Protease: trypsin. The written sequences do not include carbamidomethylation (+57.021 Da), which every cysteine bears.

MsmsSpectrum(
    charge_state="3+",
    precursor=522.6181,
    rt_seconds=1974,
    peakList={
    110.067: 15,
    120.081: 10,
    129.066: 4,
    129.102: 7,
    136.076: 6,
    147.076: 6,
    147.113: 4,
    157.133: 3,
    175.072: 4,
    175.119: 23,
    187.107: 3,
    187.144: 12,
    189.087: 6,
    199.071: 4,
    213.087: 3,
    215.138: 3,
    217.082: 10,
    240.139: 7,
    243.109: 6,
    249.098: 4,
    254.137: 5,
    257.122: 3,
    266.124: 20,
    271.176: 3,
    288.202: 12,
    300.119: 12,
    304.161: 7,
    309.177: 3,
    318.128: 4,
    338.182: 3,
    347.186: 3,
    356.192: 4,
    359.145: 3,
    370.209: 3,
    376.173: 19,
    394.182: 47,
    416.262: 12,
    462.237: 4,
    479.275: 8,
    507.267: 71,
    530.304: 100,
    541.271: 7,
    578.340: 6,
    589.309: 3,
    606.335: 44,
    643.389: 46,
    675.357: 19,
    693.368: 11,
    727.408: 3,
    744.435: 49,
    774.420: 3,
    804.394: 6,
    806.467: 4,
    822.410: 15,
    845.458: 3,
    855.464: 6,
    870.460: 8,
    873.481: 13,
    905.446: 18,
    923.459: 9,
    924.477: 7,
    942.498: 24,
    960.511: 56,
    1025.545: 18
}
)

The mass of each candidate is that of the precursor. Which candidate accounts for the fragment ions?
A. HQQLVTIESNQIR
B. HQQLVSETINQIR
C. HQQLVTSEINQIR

B = HQQLVSETINQIR. Counting the matched b and y ions gives 11 for A, 18 for B and 13 for C.

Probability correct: 99%
Fragment matches:
175.119,y1
187.107,internal VS
187.144,internal TI-CO
189.087,internal SE-CO
199.071,internal SE-H2O
215.138,internal TI
217.082,internal SE
243.109,internal NQ
249.098,b2-NH3
254.137,b4 2+
257.122,internal QQ
266.124,b2
271.176,y2-NH3
288.202,y2
300.119,internal SET-H2O
318.128,internal SET
338.182,b6-H2O 2+
347.186,b6 2+
356.192,internal INQ
370.209,internal QQL
376.173,b3-H2O
394.182,b3
416.262,y3
462.237,b8 2+
479.275,a4
507.267,b4
530.304,y4
578.340,a5
589.309,b5-NH3
606.335,b5
643.389,y5
675.357,b6-H2O
693.368,b6
727.408,y6-NH3
744.435,y6
804.394,b7-H2O
822.410,b7
855.464,y7-H2O
873.481,y7
905.446,b8-H2O
923.459,b8
942.498,y8-H2O
960.511,y8